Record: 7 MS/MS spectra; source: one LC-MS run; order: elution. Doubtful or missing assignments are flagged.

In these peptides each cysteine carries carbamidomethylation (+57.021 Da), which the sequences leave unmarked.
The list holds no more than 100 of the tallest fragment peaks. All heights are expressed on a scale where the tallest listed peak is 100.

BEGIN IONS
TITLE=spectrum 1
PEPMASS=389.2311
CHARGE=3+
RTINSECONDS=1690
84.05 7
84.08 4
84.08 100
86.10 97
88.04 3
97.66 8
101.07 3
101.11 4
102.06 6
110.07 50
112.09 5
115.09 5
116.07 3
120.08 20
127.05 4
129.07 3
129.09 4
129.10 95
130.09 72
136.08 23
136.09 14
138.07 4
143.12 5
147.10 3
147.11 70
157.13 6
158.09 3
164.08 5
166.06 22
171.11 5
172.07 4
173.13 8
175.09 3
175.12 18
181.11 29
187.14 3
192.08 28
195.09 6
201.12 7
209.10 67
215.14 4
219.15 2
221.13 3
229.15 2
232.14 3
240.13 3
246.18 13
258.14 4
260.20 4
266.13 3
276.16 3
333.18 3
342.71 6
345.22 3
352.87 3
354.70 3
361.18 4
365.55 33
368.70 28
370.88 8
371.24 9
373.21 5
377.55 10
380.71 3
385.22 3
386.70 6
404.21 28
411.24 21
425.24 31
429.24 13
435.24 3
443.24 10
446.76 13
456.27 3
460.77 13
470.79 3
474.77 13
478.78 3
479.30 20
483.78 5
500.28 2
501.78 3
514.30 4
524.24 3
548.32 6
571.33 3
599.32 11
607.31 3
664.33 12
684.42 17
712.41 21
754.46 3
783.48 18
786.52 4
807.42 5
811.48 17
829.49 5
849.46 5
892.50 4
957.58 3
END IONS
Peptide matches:
1. AHGNSLRAIVK (secure)
Precursor mass error: -1.1 ppm; Cleavages seen: 8 of 10; Cleavage: one end was not made by the enzyme; Residues the ladder does not order: S5-R7
Ion assignments: 84.08 is imm. K-NH3, 86.10 is imm. L/I, 101.11 is imm. K, 110.07 is imm. H, 112.09 is imm. R-NH3, 129.10 is y_1-H2O, 130.09 is y_1-NH3, 147.11 is y_1, 181.11 is a_2, 209.10 is b_2, 229.15 is y_2-NH3, 246.18 is y_2, 266.13 is b_3, 365.55 is y_10+++, 368.70 is b_7++, 404.21 is b_8++, 470.79 is y_9-NH3++, 479.30 is y_9++, 501.78 is b_10-NH3++, 786.52 is y_7, 807.42 is b_8, 957.58 is y_9

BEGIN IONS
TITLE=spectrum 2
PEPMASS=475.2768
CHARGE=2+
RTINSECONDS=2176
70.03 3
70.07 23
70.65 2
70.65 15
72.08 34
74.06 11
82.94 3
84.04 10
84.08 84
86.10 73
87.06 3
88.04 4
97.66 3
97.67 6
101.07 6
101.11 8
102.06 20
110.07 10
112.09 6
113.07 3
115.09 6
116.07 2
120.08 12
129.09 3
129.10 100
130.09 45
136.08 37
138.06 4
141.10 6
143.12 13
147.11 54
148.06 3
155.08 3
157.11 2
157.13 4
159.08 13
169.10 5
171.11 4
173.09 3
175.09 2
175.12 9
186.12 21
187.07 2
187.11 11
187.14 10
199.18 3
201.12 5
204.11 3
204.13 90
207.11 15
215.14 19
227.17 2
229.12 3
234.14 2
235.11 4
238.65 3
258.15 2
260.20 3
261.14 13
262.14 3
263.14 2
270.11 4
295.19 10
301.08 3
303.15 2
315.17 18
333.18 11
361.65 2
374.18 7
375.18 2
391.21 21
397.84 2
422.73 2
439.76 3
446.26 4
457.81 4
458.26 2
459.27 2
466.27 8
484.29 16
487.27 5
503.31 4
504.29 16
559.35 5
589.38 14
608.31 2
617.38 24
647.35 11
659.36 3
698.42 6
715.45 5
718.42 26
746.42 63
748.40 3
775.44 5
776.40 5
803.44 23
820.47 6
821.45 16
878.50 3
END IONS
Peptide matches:
1. AYRIIEGK (secure)
Precursor mass error: -0.2 ppm; Cleavages seen: 7 of 7; Cleavage: one end was not made by the enzyme; Residues the ladder does not order: none
Ion assignments: 84.04 is imm. E-H2O, 84.08 is imm. K-NH3, 86.10 is imm. L/I, 101.11 is imm. K, 102.06 is imm. E, 112.09 is imm. R-NH3, 129.10 is y_1-H2O, 130.09 is y_1-NH3, 136.08 is imm. Y, 147.11 is y_1, 159.08 is int EG-CO, 186.12 is y_2-H2O, 187.07 is int EG, 187.11 is y_2-NH3, 199.18 is int II-CO, 204.13 is y_2, 207.11 is a_2, 227.17 is int II, 235.11 is b_2, 315.17 is y_3-H2O, 333.18 is y_3, 374.18 is b_3-NH3, 391.21 is b_3, 439.76 is y_7++, 446.26 is y_4, 466.27 is precursor-H2O++, 487.27 is b_4-NH3, 504.29 is b_4, 559.35 is y_5, 589.38 is a_5, 617.38 is b_5, 698.42 is y_6-NH3, 715.45 is y_6, 718.42 is a_6, 746.42 is b_6, 803.44 is b_7, 878.50 is y_7

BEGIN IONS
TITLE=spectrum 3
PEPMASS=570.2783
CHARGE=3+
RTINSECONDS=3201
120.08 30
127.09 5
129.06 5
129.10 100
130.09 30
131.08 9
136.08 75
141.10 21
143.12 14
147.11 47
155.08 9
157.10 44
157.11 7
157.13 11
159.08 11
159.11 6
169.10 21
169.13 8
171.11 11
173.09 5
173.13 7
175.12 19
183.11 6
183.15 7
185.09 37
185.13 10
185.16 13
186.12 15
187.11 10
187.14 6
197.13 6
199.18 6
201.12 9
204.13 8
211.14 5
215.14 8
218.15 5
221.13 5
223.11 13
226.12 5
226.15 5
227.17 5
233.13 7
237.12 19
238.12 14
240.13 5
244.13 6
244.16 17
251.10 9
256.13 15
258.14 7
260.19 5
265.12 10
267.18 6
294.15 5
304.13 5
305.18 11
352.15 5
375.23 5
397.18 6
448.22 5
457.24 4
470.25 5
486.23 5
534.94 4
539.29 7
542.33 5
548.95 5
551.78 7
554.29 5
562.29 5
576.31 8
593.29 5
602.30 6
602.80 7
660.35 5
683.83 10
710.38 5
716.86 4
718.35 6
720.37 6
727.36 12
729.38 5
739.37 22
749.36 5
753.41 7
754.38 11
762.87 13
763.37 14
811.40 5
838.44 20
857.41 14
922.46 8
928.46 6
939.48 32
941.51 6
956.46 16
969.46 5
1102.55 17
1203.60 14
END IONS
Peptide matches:
1. SPASYTYTVYRDGTK (secure)
Precursor mass error: +1.6 ppm; Cleavages seen: 12 of 14; Cleavage: one end was not made by the enzyme; Residues the ladder does not order: R11-D12, G13-T14
Ion assignments: 129.10 is y_1-H2O, 130.09 is y_1-NH3, 136.08 is imm. Y, 147.11 is y_1, 157.10 is a_2, 185.09 is b_2, 238.12 is b_3-H2O, 256.13 is b_3, 305.18 is y_3, 352.15 is int SYT, 470.25 is y_8++, 551.78 is y_9++, 576.31 is y_5, 593.29 is y_10-H2O++, 602.30 is y_10++, 602.80 is y_10++ 13C, 683.83 is y_11++, 718.35 is y_12-H2O++, 727.36 is y_12++, 739.37 is y_6, 762.87 is y_13++, 763.37 is y_13++ 13C, 811.40 is y_14++, 838.44 is y_7, 922.46 is y_8-NH3, 939.48 is y_8, 1102.55 is y_9, 1203.60 is y_10

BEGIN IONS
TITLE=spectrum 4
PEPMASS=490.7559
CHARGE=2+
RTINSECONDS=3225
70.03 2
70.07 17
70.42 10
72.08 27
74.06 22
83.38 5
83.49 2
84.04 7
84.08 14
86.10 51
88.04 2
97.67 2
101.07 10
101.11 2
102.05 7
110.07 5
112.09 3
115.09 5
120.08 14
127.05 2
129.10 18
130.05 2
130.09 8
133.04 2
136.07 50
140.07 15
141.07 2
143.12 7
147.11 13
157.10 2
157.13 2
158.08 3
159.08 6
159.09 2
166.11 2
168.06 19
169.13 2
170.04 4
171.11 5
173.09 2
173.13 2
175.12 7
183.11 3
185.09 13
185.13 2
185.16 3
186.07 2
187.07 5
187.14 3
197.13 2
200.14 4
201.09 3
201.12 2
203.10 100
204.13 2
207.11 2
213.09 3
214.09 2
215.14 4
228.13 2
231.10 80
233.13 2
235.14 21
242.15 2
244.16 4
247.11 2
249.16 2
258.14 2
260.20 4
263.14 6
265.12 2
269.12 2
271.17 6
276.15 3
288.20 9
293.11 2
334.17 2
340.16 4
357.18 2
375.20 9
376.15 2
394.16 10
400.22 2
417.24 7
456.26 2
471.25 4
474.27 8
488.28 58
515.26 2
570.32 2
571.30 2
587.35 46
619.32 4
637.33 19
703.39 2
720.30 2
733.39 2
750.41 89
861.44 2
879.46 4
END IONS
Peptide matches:
1. TEYVAERL (secure)
Precursor mass error: -0.2 ppm; Cleavages seen: 6 of 7; Cleavage: one end was not made by the enzyme; Residues the ladder does not order: R7-L8
Ion assignments: 72.08 is imm. V, 74.06 is a_1, 84.04 is imm. E-H2O, 86.10 is imm. L/I, 102.05 is imm. E, 112.09 is imm. R-NH3, 136.07 is imm. Y, 143.12 is int VA-CO, 171.11 is int VA, 173.09 is int AE-CO, 201.09 is int AE, 203.10 is a_2, 213.09 is b_2-H2O, 231.10 is b_2, 235.14 is int YV-CO, 263.14 is int YV, 265.12 is int EY-CO, 271.17 is y_2-NH3, 288.20 is y_2, 293.11 is int EY, 334.17 is int YVA, 357.18 is int AER, 376.15 is b_3-H2O, 394.16 is b_3, 400.22 is y_3-NH3, 417.24 is y_3, 456.26 is int VAER, 471.25 is y_4-NH3, 488.28 is y_4, 570.32 is y_5-NH3, 587.35 is y_5, 733.39 is y_6-NH3, 750.41 is y_6, 861.44 is y_7-H2O, 879.46 is y_7

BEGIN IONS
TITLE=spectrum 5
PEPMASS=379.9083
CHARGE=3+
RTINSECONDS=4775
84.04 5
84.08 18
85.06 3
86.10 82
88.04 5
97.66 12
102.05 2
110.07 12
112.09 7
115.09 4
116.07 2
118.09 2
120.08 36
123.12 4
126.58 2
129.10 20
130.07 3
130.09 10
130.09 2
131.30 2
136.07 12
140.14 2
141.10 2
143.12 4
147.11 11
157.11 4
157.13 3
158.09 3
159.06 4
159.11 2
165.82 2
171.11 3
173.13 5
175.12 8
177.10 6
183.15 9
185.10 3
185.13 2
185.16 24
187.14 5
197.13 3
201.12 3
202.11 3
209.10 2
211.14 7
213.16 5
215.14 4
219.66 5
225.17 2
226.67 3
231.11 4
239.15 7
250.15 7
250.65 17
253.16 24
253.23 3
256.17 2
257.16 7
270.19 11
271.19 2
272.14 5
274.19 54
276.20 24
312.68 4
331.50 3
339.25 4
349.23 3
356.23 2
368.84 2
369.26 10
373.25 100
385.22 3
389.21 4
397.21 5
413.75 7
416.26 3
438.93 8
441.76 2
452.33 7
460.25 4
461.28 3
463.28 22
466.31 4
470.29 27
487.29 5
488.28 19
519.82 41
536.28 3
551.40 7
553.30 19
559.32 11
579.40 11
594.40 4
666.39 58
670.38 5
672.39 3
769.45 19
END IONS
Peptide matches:
1. VLRPLADVRV (secure)
Precursor mass error: +0.1 ppm; Cleavages seen: 9 of 9; Cleavage: one end was not made by the enzyme; Residues the ladder does not order: none
Ion assignments: 86.10 is imm. L/I, 88.04 is imm. D, 112.09 is imm. R-NH3, 118.09 is y_1, 183.15 is int PL-CO, 185.13 is b_3++, 185.16 is a_2, 211.14 is int PL, 213.16 is b_2, 256.17 is y_2-H2O, 257.16 is y_2-NH3, 270.19 is int LR, 274.19 is y_2, 356.23 is y_3-NH3, 369.26 is b_3, 373.25 is y_3, 397.21 is int PLAD, 463.28 is y_8++, 466.31 is b_4, 488.28 is y_4, 519.82 is y_9++, 551.40 is a_5, 559.32 is y_5, 579.40 is b_5, 672.39 is y_6, 769.45 is y_7

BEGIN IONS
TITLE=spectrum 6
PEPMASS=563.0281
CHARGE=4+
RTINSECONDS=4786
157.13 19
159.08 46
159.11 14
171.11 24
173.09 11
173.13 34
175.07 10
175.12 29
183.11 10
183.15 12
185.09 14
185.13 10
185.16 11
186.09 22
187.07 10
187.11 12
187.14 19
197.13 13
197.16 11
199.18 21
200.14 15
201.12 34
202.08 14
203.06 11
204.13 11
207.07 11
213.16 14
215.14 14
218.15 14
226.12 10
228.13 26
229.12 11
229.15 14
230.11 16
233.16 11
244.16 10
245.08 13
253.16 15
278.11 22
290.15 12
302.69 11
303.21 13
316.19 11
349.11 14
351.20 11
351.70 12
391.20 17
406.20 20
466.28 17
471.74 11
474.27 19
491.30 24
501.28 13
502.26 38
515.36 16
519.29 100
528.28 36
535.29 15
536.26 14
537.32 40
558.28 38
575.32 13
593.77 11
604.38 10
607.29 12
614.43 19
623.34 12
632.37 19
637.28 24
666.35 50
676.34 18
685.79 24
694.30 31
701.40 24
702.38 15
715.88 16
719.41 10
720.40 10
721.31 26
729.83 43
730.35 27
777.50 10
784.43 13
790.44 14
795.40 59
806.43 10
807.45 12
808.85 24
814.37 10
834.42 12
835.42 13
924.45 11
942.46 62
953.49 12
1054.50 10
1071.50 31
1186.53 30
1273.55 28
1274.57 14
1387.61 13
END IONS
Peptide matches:
1. KYNLISAANSDEFEEAYRK as its M+1 isotope (secure)
Cleavages seen: 15 of 18; Residues the ladder does not order: K1-N3, R18-K19
Ion assignments: 159.08 is int SA, 173.13 is int IS-CO, 175.07 is int SD-CO, 183.11 is int IS-H2O, 186.09 is int AN, 200.14 is int NL-CO, 201.12 is int IS, 202.08 is int NS, 203.06 is int SD, 228.13 is int NL, 230.11 is int SAA, 245.08 is int DE, 278.11 is int YN, 303.21 is y_2, 351.20 is b_6-H2O++, 351.70 is b_6-NH3++, 406.20 is b_3, 466.28 is y_3, 471.74 is y_7++, 491.30 is a_4, 501.28 is b_4-H2O, 502.26 is b_4-NH3, 519.29 is b_4, 536.26 is y_8++, 537.32 is y_4, 558.28 is precursor-H2O++++, 593.77 is y_9++, 604.38 is a_5, 632.37 is b_5, 637.28 is y_10++, 666.35 is y_5, 685.79 is y_11-NH3++, 694.30 is y_11++, 701.40 is b_6-H2O, 702.38 is b_6-NH3, 719.41 is b_6, 721.31 is y_12-NH3++, 729.83 is y_12++, 790.44 is b_7, 795.40 is y_6, 808.85 is y_14++, 924.45 is y_7-H2O, 942.46 is y_7, 1054.50 is y_8-NH3, 1071.50 is y_8, 1186.53 is y_9, 1273.55 is y_10, 1387.61 is y_11

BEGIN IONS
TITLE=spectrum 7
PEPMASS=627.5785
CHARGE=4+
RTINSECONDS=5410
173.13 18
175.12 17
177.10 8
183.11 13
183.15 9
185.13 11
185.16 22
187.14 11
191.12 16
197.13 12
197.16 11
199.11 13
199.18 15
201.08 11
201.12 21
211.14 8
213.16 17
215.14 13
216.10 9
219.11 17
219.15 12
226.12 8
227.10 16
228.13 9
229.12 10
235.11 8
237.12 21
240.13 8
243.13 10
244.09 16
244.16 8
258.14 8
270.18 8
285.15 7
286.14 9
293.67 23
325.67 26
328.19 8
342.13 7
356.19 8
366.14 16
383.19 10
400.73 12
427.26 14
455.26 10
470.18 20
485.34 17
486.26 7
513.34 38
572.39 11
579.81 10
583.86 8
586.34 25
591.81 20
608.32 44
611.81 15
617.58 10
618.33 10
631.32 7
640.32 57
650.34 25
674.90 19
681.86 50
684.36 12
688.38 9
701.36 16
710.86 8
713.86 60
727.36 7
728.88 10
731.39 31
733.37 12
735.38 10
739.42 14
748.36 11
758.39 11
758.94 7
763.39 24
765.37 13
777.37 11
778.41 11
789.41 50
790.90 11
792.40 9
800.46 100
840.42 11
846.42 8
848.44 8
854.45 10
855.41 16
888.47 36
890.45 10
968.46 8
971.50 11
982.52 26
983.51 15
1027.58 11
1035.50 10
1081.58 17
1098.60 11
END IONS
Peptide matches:
1. KITGLPEN(+0.98)QVFGSGTVLDTARM(+15.99)R (favoured)
2. KITGLPENQ(+0.98)VFGSGTVLDTARM(+15.99)R (outside chance)
Ion assignments, taking the likeliest candidate: 175.12 is y_1, 240.13 is int GTV-H2O, 258.14 is int GTV, 293.67 is y_5-CH4SO++, 325.67 is y_5++, 328.19 is int VLD, 342.13 is int PEN(+0.98), 383.19 is y_6++, 470.18 is int PEN(+0.98)Q, 485.34 is a_5, 513.34 is b_5, 579.81 is y_11-CH4SO++, 586.34 is y_5-CH4SO, 608.32 is y_12-CH4SO++, 611.81 is y_11++, 631.32 is y_12-H2O++, 640.32 is y_12++, 650.34 is y_5, 681.86 is y_13-CH4SO++, 701.36 is y_6-CH4SO, 713.86 is y_13++, 731.39 is y_14-CH4SO++, 739.42 is b_7, 763.39 is y_14++, 765.37 is y_6, 854.45 is b_8, 971.50 is b_19-NH3++, 982.52 is b_9, 1081.58 is b_10

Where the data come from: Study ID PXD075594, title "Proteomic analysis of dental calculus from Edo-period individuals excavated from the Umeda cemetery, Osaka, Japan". Calculus (<10 mg) decalcified with EDTA (Tryps-IN protocol); EDTA supernatant and washed pellet fractions digested with trypsin and Lys-C, C18 StageTip cleanup; LC-MS/MS on Orbitrap Q Exactive Plus. Recorded for this sample: organism: Homo sapiens; material: dental calculus (archaeological). Protein cleavage by trypsin. The fragmentation method was HCD, and the measurements were made on Q Exactive Plus.